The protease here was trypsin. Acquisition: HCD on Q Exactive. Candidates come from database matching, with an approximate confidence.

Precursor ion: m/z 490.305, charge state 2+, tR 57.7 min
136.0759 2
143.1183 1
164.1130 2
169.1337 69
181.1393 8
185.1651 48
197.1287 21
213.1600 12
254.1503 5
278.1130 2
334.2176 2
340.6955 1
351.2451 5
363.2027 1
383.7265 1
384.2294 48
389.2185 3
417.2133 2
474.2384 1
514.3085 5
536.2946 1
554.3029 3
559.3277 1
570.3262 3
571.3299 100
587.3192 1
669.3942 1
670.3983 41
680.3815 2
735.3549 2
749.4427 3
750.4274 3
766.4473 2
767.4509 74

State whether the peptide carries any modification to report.
Yes. Modification(s): a heavy SILAC label on R9.

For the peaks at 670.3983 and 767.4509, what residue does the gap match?
The gap is 97.0526, which matches proline (P), residue mass 97.0528.

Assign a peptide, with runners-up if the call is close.
LVPVGYGIR(+6.02) [very high, 99%]

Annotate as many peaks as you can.
mz,ion
181.1393,y1 +R(+6.02)
351.2451,y3 +GI
514.3085,y4 +Y
571.3299,y5 +G
670.3983,y6 +V
767.4509,y7 +P
384.2294,y7^2
213.1600,b2 +LV
164.1130,y1-NH3
334.2176,y3-NH3
554.3029,y5-NH3
750.4274,y7-NH3
185.1651,a2
169.1337,int(VP-CO)
197.1287,int(VP)
254.1503,int(PVG)
278.1130,int(GYG)
417.2133,int(PVGY)
474.2384,int(PVGYG)
587.3192,int(PVGYGI)
136.0759,imm Y

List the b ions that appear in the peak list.
b2.

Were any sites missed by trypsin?
Zero missed sites.

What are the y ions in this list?
y1, y3, y4, y5, y6 and y7.

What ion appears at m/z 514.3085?
The signal at m/z 514.3085 is annotated y4: the last 4 residues (YGIR), charge 1+.